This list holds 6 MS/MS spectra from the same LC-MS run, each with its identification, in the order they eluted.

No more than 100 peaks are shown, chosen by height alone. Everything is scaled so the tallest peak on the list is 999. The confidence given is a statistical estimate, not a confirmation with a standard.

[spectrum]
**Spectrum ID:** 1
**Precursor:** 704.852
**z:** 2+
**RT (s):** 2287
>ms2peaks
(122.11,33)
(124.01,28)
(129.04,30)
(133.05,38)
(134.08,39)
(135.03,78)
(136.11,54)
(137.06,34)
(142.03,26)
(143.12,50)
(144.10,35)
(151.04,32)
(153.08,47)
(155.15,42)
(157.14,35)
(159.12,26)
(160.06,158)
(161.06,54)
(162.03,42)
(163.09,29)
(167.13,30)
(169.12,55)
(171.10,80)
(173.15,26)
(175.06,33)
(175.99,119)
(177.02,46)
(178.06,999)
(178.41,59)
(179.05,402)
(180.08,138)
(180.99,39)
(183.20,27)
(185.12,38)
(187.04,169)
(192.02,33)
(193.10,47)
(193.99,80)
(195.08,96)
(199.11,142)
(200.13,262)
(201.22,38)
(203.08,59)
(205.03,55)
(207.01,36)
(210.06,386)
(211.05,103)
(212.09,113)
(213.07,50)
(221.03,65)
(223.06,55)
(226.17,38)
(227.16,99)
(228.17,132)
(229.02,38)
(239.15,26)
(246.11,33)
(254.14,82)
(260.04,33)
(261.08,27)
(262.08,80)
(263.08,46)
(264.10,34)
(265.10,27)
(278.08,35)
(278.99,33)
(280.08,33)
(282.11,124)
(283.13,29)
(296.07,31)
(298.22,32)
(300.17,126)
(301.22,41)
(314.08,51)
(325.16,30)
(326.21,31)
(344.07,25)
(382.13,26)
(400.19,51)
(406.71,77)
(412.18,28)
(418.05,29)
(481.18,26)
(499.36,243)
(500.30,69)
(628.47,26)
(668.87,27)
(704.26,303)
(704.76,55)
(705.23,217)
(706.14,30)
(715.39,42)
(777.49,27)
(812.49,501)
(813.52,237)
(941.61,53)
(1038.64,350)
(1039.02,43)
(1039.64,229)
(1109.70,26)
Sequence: EGLAPEPSEPTGPK 99%
Modifications: none
Monoisotopic mass: 1407.6882 Da
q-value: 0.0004
Observed mass: 1407.689 Da
Order not fixed by the main ion series: E1-G2, P10-T11, G12-K14
Fragment annotation: 159.12 = a2, 169.12 = b2-H2O, 187.04 = b2, 226.17 = y2-H2O, 227.16 = y2-NH3, 282.11 = b3-H2O, 300.17 = b3, 301.22 = y3, 499.36 = y5, 500.30 = y5 isotope, 628.47 = y6, 715.39 = y7, 812.49 = y8, 813.52 = y8 isotope, 941.61 = y9, 1038.64 = y10, 1109.70 = y11

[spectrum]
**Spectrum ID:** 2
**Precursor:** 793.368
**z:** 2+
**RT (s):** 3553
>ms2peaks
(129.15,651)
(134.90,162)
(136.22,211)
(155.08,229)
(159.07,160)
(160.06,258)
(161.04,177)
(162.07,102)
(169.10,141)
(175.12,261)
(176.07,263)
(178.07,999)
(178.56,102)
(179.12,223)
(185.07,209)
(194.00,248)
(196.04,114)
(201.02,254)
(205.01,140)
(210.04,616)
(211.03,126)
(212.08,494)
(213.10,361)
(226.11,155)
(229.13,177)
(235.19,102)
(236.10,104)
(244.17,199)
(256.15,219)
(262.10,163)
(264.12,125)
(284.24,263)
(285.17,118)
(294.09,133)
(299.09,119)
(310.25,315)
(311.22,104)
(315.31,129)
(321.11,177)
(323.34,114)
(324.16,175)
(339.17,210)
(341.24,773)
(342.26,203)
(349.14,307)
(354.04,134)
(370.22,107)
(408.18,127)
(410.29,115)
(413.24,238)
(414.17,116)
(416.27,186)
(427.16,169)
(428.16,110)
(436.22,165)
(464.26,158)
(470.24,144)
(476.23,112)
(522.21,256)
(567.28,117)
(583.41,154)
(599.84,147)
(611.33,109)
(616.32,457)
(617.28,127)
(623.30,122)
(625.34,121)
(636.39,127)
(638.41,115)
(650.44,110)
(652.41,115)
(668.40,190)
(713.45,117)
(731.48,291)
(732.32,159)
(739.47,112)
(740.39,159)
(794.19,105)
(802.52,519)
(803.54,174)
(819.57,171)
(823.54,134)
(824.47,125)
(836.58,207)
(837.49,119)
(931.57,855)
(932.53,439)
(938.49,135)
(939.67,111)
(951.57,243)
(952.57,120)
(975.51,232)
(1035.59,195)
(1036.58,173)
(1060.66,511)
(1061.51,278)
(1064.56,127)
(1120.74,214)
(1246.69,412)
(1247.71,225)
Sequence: DPNHFGPADLPDKY 90%
Modifications: none
Monoisotopic mass: 1584.7209 Da
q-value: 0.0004
Observed mass: 1584.721 Da
Order not fixed by the main ion series: D1-H4, P7-A8, P11-D12, K13-Y14
Fragment annotation: 136.22 = immonium Y, 185.07 = a2, 299.09 = a3, 310.25 = y2, 408.18 = y3-NH3, 436.22 = a4, 464.26 = b4, 522.21 = y4, 611.33 = b5, 650.44 = b6-H2O, 668.40 = b6, 836.58 = b8, 837.49 = b8 isotope, 951.57 = b9, 952.57 = b9 isotope, 975.51 = y9, 1064.56 = b10

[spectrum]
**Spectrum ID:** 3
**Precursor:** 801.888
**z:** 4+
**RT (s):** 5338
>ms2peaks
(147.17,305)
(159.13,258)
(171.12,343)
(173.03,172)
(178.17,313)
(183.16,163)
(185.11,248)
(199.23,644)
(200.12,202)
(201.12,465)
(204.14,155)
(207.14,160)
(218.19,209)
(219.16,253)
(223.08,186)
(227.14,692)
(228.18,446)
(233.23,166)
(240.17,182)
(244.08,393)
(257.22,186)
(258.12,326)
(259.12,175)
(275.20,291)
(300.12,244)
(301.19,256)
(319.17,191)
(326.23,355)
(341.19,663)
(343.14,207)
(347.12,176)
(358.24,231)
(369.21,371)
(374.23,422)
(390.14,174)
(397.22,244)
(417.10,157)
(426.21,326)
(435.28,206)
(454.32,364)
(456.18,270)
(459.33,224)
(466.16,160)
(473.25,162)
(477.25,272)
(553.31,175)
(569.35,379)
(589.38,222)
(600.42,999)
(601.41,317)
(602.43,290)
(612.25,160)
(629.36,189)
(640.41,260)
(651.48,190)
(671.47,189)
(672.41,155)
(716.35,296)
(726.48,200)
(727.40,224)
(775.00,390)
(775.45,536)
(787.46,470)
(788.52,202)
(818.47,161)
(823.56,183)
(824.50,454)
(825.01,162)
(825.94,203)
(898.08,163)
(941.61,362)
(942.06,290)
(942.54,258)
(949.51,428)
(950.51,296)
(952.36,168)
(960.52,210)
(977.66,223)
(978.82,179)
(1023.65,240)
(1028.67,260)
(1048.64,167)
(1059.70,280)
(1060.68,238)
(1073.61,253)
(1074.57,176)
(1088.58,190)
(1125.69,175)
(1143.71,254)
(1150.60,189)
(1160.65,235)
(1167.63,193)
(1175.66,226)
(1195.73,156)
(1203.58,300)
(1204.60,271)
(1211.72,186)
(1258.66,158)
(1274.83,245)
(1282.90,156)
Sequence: LLNLDGTC(cam)ADSYSFVFARDPSGFAPEVQK 99%
Modifications: carbamidomethylation on C8
Monoisotopic mass: 3203.5234 Da
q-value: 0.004
Observed mass: 3203.523 Da
Order not fixed by the main ion series: G6-T7, C8-Y12, F16-D19, P20-G22, P25-E26
Fragment annotation: 147.17 = y1, 199.23 = a2, 227.14 = b2, 258.12 = y2-NH3, 275.20 = y2, 341.19 = b3, 374.23 = y3, 454.32 = b4, 569.35 = b5, 600.42 = y5, 601.41 = y5 isotope, 671.47 = y6, 727.40 = b7, 775.00 = y14^2+, 818.47 = y7, 824.50 = y15^2+, 898.08 = y16^2+, 941.61 = y17^2+, 1059.70 = y10, 1060.68 = y10 isotope, 1073.61 = b19^2+ or b10

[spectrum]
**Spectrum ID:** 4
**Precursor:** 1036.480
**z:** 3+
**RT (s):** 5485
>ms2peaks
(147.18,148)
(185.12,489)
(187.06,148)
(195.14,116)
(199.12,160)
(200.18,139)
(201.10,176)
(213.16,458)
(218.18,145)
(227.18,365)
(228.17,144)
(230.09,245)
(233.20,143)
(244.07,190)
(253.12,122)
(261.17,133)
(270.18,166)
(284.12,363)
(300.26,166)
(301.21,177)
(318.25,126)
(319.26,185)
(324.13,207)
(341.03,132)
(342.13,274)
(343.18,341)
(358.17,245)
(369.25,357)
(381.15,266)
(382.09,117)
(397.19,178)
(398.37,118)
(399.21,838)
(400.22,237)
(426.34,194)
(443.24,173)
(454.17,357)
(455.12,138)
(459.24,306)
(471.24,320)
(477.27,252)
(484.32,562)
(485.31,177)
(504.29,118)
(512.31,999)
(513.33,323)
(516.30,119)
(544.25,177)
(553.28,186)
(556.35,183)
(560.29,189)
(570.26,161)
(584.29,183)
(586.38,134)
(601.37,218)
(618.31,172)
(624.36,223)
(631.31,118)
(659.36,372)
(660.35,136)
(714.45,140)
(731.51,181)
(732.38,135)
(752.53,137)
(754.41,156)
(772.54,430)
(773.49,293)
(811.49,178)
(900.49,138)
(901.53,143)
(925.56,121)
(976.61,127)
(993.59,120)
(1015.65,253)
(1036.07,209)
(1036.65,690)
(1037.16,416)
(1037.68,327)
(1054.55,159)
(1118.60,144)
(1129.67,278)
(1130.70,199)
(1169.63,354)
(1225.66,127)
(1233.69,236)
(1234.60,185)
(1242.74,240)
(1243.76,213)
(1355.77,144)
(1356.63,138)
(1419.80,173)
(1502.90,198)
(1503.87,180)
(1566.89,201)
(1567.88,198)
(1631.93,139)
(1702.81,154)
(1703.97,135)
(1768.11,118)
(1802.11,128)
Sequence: DPEGLFLQDNIVAEFSVDENGHMC(cam)ATAK 90%
Modifications: carbamidomethylation on C24
Monoisotopic mass: 3106.4012 Da
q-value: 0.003
Observed mass: 3106.418 Da
Order not fixed by the main ion series: D1-P2, V12-F15, S16-V17, E19-A25
Fragment annotation: 147.18 = y1, 185.12 = a2, 195.14 = b2-H2O, 213.16 = b2, 218.18 = y2, 301.21 = y3-H2O, 319.26 = y3, 324.13 = b3-H2O, 342.13 = b3, 381.15 = b4-H2O, 399.21 = b4, 400.22 = b4 isotope, 484.32 = a5, 512.31 = b5, 513.33 = b5 isotope, 659.36 = b6, 660.35 = b6 isotope, 754.41 = b7-H2O, 772.54 = b7, 900.49 = b8, 1015.65 = b9, 1118.60 = y10, 1129.67 = b10, 1130.70 = b10 isotope, 1233.69 = y11, 1234.60 = y11 isotope, 1242.74 = b11, 1243.76 = b11 isotope, 1419.80 = y13

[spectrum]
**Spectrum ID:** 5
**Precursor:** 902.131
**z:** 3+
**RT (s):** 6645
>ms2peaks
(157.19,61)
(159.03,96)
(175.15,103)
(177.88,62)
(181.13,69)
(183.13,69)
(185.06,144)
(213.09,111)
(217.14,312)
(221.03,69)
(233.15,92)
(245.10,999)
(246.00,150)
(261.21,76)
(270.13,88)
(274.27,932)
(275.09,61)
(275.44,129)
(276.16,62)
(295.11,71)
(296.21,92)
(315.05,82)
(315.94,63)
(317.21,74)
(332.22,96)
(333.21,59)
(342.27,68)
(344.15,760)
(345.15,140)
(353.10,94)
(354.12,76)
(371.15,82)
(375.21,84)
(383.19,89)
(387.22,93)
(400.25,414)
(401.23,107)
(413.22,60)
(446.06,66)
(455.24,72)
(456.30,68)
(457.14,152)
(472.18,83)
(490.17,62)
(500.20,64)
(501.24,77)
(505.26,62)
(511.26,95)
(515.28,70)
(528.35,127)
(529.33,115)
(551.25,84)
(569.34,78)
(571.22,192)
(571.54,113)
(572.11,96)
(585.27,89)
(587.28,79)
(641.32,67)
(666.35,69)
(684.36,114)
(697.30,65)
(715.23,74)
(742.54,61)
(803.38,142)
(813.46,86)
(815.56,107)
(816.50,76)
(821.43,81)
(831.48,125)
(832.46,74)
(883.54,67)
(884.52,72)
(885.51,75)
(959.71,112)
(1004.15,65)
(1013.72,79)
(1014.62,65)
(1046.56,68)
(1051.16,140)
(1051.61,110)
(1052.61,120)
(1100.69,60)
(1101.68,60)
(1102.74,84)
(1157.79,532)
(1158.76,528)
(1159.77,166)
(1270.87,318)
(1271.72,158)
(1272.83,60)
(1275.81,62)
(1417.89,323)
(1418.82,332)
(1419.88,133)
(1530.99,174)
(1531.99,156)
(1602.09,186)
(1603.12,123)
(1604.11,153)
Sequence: DEVLFPSWEALFLGSEGWLKPGAR 99%
Modifications: none
Monoisotopic mass: 2703.3697 Da
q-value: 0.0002
Observed mass: 2703.371 Da
Order not fixed by the main ion series: D1-E2, P6-E9, G17-W18, P21-A23
Fragment annotation: 157.19 = y1-H2O, 159.03 = immonium W, 175.15 = y1, 217.14 = a2, 245.10 = b2, 344.15 = b3, 383.19 = y4-NH3, 400.25 = y4, 401.23 = y4 isotope, 457.14 = b4, 511.26 = y14^3+ or y5-NH3, 528.35 = y5, 641.32 = y6, 803.38 = b14^2+, 884.52 = y8, 1013.72 = y9, 1014.62 = y9 isotope, 1051.16 = y19^2+, 1100.69 = y10, 1157.79 = y11, 1270.87 = y12, 1271.72 = y12 isotope, 1417.89 = y13, 1418.82 = y13 isotope, 1530.99 = y14, 1531.99 = y14 isotope, 1602.09 = y15, 1603.12 = y15 isotope

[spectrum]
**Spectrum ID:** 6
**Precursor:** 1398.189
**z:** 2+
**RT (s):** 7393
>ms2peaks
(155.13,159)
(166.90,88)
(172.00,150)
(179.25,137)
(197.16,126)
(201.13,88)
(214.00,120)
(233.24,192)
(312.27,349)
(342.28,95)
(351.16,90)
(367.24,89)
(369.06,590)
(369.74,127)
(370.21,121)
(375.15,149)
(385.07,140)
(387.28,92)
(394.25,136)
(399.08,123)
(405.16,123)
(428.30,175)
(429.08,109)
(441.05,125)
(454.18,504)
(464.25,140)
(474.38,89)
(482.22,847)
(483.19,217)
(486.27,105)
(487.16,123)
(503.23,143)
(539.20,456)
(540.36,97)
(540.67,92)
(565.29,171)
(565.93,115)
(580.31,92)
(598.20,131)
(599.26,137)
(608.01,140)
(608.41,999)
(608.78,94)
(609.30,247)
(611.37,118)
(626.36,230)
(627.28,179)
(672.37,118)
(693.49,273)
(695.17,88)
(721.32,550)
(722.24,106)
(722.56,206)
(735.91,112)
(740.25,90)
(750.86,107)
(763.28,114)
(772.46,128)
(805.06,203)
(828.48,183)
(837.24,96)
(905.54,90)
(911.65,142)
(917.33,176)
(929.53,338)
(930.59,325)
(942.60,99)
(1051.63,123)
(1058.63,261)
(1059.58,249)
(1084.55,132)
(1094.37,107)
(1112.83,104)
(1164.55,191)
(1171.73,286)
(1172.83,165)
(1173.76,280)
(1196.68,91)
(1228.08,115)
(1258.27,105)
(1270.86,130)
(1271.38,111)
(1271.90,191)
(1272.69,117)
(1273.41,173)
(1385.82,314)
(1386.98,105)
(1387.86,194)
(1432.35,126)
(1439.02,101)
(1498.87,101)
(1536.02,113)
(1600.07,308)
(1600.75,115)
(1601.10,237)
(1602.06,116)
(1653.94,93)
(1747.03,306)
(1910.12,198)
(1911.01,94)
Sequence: (pyro)-QEAGLGSLFYFTLDVLETGC(cam)HVLSR 99%
Modifications: cyclisation to pyroglutamate on the N-terminus and carbamidomethylation on C20
Monoisotopic mass: 2794.3636 Da
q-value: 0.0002
Observed mass: 2794.363 Da
Order not fixed by the main ion series: Q1-A3, G4-L5, L8-F9, G19-C20, V22-R25
Fragment annotation: 312.27 = b3, 351.16 = b4-H2O, 464.25 = b5-H2O, 474.38 = y4, 482.22 = b5, 483.19 = b5 isotope, 539.20 = b6, 540.36 = b6 isotope, 608.41 = b7-H2O, 611.37 = y5, 626.36 = b7, 693.49 = y12^2+, 828.48 = y7, 929.53 = y8, 1058.63 = y9, 1171.73 = y10, 1172.83 = y10 isotope, 1196.68 = b11, 1270.86 = y11, 1385.82 = y12, 1386.98 = y12 isotope, 1498.87 = y13, 1600.07 = y14, 1747.03 = y15, 1910.12 = y16, 1911.01 = y16 isotope

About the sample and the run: Digestion enzyme: trypsin. How were the ions fragmented? By HCD. The fragment scans are low resolution (about ±0.5 m/z).